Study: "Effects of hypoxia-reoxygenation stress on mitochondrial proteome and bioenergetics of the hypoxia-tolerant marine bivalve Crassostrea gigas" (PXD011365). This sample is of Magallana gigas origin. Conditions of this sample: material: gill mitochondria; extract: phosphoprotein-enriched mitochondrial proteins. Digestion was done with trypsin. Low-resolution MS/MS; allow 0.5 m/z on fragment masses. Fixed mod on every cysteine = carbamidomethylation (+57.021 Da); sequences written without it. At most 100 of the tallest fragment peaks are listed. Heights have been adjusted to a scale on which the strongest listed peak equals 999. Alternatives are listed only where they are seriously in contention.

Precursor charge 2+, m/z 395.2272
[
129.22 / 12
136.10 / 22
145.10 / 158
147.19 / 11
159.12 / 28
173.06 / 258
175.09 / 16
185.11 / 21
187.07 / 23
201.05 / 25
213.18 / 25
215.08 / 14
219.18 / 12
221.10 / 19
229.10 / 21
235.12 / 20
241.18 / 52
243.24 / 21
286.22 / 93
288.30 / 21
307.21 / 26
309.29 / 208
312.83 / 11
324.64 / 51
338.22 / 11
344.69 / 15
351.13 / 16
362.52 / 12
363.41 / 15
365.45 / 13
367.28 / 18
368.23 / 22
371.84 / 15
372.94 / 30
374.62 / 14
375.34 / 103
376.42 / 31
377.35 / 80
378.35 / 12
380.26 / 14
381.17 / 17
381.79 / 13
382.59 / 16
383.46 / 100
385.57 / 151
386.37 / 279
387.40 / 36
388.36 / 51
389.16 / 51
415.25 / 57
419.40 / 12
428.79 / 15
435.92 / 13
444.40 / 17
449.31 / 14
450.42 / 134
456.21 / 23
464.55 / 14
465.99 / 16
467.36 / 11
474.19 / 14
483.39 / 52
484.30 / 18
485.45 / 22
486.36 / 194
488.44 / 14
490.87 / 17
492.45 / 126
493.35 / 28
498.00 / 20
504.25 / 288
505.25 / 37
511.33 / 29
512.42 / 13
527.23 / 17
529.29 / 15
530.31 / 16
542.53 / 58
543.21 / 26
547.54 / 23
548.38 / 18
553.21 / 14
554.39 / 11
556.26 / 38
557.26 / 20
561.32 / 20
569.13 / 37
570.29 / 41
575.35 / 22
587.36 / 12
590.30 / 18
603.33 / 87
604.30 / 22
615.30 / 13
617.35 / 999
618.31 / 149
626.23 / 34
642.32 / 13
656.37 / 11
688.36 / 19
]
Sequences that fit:
1. TALESLR (confident)
Elemental formula: C33H60N10O12
Theoretical neutral mass: 788.4392 Da
Error: +0.8 ppm
Cleavages seen: 4 of 6
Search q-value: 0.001
Order not fixed by the main ion series: T1-A2, L6-R7
Peak assignments:
- 145.10: a(2)
- 173.06: b(2)
- 286.22: b(3)
- 288.30: y(2)
- 309.29: y(5)++
- 375.34: y(3)
- 376.42: y(3) isotope
- 386.37: precursor-H2O++
- 415.25: b(4)
- 486.36: y(4)-H2O
- 504.25: y(4)
- 505.25: y(4) isotope
- 617.35: y(5)
- 618.31: y(5) isotope